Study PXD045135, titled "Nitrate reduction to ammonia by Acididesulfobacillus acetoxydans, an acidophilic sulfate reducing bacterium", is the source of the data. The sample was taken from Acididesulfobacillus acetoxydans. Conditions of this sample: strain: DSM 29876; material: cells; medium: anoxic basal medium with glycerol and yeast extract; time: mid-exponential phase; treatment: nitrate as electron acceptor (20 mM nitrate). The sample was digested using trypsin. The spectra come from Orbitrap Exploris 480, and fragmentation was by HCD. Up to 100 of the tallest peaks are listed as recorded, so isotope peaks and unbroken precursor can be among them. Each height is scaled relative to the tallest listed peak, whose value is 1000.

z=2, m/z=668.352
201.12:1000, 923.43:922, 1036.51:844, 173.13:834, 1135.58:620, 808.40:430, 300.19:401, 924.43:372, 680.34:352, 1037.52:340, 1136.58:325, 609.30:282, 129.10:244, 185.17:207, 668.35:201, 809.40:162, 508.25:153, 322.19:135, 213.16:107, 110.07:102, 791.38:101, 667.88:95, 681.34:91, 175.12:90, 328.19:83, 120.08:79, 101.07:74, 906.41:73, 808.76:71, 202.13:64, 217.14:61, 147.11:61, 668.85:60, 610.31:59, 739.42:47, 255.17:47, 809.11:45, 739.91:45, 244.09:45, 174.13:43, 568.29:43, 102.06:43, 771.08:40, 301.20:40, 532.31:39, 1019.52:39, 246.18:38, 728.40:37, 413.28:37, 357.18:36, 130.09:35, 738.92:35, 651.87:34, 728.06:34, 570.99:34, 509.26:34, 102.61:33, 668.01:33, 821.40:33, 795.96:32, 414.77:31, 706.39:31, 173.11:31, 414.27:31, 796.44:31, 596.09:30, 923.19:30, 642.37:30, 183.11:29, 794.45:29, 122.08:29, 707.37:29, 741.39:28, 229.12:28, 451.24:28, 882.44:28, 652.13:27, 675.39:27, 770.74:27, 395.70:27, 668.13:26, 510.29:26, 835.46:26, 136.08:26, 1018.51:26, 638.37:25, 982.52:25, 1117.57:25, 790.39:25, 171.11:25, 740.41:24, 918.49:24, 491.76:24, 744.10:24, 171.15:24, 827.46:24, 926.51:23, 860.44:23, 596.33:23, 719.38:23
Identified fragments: 175.12 y1 +R, 322.19 y2 +F, 451.24 y3 +E, 508.25 y4 +G, 609.30 y5 +T, 680.34 y6 +A, 808.40 y7 +Q, 923.43 y8 +D, 1036.51 y9 +L, 1135.58 y10 +V, 568.29 y10^2+, 201.12 b2 +TV, 300.19 b3 +V, 413.28 b4 +L, 790.39 y7-18, 791.38 y7-17, 395.70 y7-18^2+, 906.41 y8-17, 1018.51 y9-18, 1117.57 y10-18, 183.11 b2-18, 173.13 a2, 668.35 precursor^2+, 185.17 internal-VL-28, 213.16 internal-VL, 229.12 internal-LD, 244.09 internal-DQ, 328.19 internal-VLD, 357.18 internal-LDQ, 101.07 Imm-Q, 102.06 Imm-E, 120.08 Imm-F, 174.13 a2 13C, 202.13 b2 13C, 301.20 b3 13C, 509.26 y4 13C, 610.31 y5 13C, 668.85 precursor^2+ 13C, 681.34 y6 13C, 809.40 y7 13C, 924.43 y8 13C, 1037.52 y9 13C, 1136.58 y10 13C
Suggested sequence: TVVLDQATGEFR
Confidence: very strong, 99%
Competing matches: none found
Modifications: none; Molecular formula: C58H94N16O20; Calculated monoisotopic mass: 1334.6830 Da; Matched intensity: 80%; Cleavages seen: 10 of 11; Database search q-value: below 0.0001; Species: Acididesulfobacillus acetoxydans; Neutral mass: 1334.689 Da; Residues the ladder does not order: T1-V2